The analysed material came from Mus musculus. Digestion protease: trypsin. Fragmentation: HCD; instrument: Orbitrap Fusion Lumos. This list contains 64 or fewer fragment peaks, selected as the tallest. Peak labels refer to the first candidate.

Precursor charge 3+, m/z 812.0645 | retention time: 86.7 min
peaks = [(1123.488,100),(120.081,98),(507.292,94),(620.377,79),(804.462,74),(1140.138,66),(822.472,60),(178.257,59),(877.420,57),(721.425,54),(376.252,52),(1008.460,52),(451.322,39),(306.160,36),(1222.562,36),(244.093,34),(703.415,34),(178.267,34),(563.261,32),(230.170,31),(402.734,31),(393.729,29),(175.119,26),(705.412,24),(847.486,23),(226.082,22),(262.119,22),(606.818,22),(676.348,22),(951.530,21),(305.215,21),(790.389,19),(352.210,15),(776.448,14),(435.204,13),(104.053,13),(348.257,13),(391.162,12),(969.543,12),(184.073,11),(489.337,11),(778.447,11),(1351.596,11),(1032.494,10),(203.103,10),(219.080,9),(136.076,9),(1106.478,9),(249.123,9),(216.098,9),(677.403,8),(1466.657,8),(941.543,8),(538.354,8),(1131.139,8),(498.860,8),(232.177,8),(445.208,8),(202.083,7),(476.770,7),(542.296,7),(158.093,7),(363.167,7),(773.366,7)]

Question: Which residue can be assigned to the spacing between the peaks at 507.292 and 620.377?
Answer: They sit 113.085 apart, and that matches leucine or isoleucine (L/I) (residue mass 113.084).

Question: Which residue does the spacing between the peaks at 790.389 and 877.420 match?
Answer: The gap amounts to 87.031; the matching residue is serine (S) at residue mass 87.032.

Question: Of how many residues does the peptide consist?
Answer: A total of 18 residues.

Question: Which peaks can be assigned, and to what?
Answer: 175.119 = y(1)+ +R; 306.160 = y(2)+ +M; 435.204 = y(3)+ +E; 563.261 = y(4)+ +Q; 676.348 = y(5)+ +I; 790.389 = y(6)+ +N; 877.420 = y(7)+ +S; 1008.460 = y(8)+ +M; 1123.488 = y(9)+ +D; 1222.562 = y(10)+ +V; 1351.596 = y(11)+ +E; 376.252 = b(1)+ +[TMTpro]-A; 507.292 = b(2)+ +M; 620.377 = b(3)+ +L; 721.425 = b(4)+ +T; 822.472 = b(5)+ +T; 969.543 = b(6)+ +F; 158.093 = y(1)-NH3+; 773.366 = y(6)-NH3+; 703.415 = b(4)-H2O+; 804.462 = b(5)-H2O+; 951.530 = b(6)-H2O+; 348.257 = a(1)+; 941.543 = a(6)+; 184.073 = int(SN-H2O); 202.083 = int(SN); 203.103 = int(TT); 216.098 = int(NE-CO); 219.080 = int(MS); 226.082 = int(NE-H2O); 244.093 = int(NE); 249.123 = int(TF); 262.119 = int(FN); 363.167 = int(TFN); 391.162 = int(FNE); 104.053 = M immonium; 120.081 = F immonium; 305.215 = tag ion

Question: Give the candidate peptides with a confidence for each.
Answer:
1. [TMTpro]-AMLTTFNEVDMSNIQEMR, 99%

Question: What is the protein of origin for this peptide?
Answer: Dihydrolipoyllysine-residue succinyltransferase component of 2-oxoglutarate dehydrogenase complex, mitochondrial (Dlst, Q9D2G2), residues 247 to 264.

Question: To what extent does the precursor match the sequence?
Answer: Theoretical m/z 812.0627; mass error +2.2 ppm.